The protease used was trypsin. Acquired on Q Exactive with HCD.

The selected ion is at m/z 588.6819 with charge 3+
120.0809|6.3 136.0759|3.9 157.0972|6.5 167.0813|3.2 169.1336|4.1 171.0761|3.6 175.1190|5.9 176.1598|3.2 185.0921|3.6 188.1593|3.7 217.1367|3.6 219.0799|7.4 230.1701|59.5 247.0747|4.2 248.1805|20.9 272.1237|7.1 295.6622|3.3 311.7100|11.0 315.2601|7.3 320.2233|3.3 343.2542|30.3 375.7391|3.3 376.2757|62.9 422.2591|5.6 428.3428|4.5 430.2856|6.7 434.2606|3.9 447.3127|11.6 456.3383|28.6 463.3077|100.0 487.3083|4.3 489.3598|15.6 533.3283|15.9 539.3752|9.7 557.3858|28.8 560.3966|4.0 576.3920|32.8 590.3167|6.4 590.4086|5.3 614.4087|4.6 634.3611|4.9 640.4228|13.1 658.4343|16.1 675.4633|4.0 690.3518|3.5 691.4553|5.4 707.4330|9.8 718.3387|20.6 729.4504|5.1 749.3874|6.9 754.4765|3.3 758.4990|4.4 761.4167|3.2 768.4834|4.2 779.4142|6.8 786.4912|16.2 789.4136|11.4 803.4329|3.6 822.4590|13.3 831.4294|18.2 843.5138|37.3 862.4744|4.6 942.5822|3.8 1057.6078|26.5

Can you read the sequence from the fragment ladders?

The precursor m/z of 588.6819 at charge 3+ translates to a neutral mass of 1763.024 Da.

For the y series, read from the C-terminus and start from water plus a proton (19.018):
y1 376.2757: +357.2579 = K(+229.16)
y2 463.3077: +87.0320 = S
y3 576.3920: +113.0843 = L/I
y4 707.4330: +131.0410 = M
y5 822.4590: +115.0260 = D
From the end of the y ladder to the whole peptide (MH+): 941.57 = a gap of unknown composition

Reading the b ions from the N-terminus, with a proton (1.007) as the start:
b1 343.2542: +342.2469 = L/I with the terminal +229.16
b2 456.3383: +113.0841 = L/I
b3 557.3858: +101.0475 = T
b4 658.4343: +101.0485 = T
b5 786.4912: +128.0569 = Q
b6 843.5138: +57.0226 = G
b7 942.5822: +99.0684 = V
b8 1057.6078: +115.0256 = D

The assignment is (tmt)-LLTTQGVDMISK(tmt), and calculation gives its mass as 1763.027 Da. These steps cannot tell L from I.

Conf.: 0.99
Marked peaks:
* 157.0972 = int. GV
* 219.0799 = int. DM-CO
* 230.1701 = cleaved tag
* 247.0747 = int. DM
* 272.1237 = int. GVD
* 315.2601 = a1
* 343.2542 = b1
* 376.2757 = y1
* 428.3428 = a2
* 456.3383 = b2
* 463.3077 = y2
* 539.3752 = b3-H2O
* 557.3858 = b3
* 576.3920 = y3
* 640.4228 = b4-H2O
* 658.4343 = b4
* 707.4330 = y4
* 758.4990 = a5
* 768.4834 = b5-H2O
* 786.4912 = b5
* 822.4590 = y5
* 843.5138 = b6
* 942.5822 = b7
* 1057.6078 = b8